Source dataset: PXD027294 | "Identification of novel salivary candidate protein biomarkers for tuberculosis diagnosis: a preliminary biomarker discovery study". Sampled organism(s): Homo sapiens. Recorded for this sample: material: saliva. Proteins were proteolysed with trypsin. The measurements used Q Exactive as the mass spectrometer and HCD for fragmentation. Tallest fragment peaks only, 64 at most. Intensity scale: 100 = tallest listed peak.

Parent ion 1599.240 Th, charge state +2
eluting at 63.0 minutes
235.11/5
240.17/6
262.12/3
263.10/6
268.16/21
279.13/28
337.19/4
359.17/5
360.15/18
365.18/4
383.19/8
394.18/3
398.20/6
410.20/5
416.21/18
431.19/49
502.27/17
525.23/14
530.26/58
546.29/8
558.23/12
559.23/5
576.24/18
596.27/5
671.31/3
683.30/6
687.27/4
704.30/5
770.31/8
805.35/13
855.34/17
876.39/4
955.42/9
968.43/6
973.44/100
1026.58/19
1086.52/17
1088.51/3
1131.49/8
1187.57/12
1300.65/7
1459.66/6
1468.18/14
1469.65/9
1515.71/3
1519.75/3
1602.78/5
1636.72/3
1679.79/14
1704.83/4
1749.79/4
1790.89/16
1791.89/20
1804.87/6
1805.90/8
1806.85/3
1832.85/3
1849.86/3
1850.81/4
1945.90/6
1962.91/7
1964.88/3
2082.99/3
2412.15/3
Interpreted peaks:
y4: 416.21
y5: 576.24
y6: 704.30
y7: 805.35
y8: 876.39
y9: 973.44
y10: 1086.52
y11: 1187.57
y12: 1300.65
y15: 1602.78
y17: 1804.87
y28++: 1468.18
b2: 262.12
b3: 359.17
b6: 671.31
y4-H2O: 398.20
y5-H2O: 558.23
y6-NH3: 687.27
y9-H2O: 955.42
y28-NH3++: 1459.66
PPSQ internal: 410.20
PPSQD internal: 525.23
PPSQDA internal: 596.27
Suggested sequence: NFPPSQDASGDLYTTSSQLTLPATQC[+57.0215]PDGK via the M+1 peak
Certainty: high, 90%
Modified residues: carbamidomethylation on C26
Chemical formula: C136H210N36O51S
Monoisotopic mass: 3195.4666 Da